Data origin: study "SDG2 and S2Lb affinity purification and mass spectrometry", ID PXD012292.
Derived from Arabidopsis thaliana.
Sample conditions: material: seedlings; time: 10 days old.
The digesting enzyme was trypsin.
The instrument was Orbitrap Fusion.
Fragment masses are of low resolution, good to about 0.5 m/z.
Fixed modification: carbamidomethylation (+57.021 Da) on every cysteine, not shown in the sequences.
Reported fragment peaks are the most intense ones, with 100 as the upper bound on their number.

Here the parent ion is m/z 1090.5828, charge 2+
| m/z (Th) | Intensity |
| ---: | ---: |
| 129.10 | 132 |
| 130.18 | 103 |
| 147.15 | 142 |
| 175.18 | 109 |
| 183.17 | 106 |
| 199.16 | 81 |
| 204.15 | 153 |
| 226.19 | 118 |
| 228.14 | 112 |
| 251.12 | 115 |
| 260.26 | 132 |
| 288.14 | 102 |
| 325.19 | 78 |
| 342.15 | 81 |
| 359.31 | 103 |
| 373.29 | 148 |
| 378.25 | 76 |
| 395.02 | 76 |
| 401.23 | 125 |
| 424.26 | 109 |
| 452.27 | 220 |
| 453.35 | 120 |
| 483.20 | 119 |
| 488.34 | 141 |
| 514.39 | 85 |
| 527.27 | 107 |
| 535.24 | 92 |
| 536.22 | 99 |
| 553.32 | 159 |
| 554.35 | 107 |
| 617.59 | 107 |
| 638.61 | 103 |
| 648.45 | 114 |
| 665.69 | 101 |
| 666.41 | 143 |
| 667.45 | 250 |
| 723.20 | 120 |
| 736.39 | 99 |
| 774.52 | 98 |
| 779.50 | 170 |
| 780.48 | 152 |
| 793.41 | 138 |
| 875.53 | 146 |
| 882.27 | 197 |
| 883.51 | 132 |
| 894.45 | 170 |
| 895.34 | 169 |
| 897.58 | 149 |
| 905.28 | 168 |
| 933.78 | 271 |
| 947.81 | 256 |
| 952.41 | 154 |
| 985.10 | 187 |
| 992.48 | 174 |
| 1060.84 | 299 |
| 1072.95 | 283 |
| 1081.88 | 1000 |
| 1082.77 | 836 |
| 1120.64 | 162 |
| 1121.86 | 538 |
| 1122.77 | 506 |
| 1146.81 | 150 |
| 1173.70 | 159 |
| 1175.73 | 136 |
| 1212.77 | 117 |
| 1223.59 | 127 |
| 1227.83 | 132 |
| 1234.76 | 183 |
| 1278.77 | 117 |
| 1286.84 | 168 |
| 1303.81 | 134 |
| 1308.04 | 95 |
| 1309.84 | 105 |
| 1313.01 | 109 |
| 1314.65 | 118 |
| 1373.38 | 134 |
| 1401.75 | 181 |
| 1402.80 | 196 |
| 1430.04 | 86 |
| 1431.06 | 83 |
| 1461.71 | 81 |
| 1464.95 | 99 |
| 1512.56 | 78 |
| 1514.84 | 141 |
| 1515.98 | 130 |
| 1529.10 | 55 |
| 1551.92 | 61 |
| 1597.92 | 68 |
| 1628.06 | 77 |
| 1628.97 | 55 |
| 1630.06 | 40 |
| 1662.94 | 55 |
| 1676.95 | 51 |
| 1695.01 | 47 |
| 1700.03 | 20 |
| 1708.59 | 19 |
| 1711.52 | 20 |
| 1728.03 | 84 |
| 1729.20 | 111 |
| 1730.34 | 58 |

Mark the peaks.
y1 +K at 147.15, y2 +I at 260.26, y3 +L at 373.29, y4 +D at 488.34, y10 at 1173.70, y11 +L at 1286.84, y12 +D at 1401.75, y13 +L at 1514.84, y14 +L at 1628.06, y16(2+) +HT at 933.78, b4 at 452.27, b5 +T at 553.32, b6 +L at 666.41, b7 +L at 779.50, b8 +D at 894.45, b10 +LL at 1120.64, b11 +N at 1234.76, y1-H2O at 129.10, b5-H2O at 535.24, b5-NH3 at 536.22, b6-H2O at 648.45, a4 at 424.26, precursor-H2O(2+) at 1081.88, y12 13C at 1402.80, y13 13C at 1515.98, y14 13C at 1628.97

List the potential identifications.
#1 SNIHTLLDLLNNSQEDLIK	99%

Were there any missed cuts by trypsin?
Missed cleavages: none.

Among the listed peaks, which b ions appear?
b4, b5, b6, b7, b8, b10 and b11.